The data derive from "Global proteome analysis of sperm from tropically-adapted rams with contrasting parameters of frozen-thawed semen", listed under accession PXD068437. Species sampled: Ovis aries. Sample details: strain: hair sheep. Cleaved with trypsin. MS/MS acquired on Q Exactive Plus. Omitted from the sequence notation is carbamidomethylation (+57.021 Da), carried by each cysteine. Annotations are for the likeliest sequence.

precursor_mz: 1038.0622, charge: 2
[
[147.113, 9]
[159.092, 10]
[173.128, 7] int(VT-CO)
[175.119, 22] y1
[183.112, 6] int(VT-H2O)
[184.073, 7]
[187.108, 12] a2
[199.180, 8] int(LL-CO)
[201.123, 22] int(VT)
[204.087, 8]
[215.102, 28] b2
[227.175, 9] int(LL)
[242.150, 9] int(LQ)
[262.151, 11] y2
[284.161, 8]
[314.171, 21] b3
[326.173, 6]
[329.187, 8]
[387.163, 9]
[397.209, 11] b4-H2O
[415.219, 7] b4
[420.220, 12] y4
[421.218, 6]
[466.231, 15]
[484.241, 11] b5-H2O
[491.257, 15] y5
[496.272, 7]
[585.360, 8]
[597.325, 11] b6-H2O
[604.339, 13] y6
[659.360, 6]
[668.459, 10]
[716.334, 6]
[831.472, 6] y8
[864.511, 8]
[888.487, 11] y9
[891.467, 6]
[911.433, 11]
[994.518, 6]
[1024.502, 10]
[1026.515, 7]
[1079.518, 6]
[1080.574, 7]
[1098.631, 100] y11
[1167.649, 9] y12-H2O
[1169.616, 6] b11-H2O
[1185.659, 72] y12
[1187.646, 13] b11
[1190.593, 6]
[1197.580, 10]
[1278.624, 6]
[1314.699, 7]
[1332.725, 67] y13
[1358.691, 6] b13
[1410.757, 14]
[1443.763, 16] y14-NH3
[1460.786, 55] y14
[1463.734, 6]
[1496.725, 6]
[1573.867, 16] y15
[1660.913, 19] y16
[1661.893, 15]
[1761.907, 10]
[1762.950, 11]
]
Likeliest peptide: DVVTSLQFSPLGNLLASASR [very high]
Formula: C91H151N25O30; Calculated mass: 2074.1059 Da; Share of listed intensity explained: 70%; Bonds covered: 16 of 19; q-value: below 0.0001; Measured neutral mass: 2074.110 Da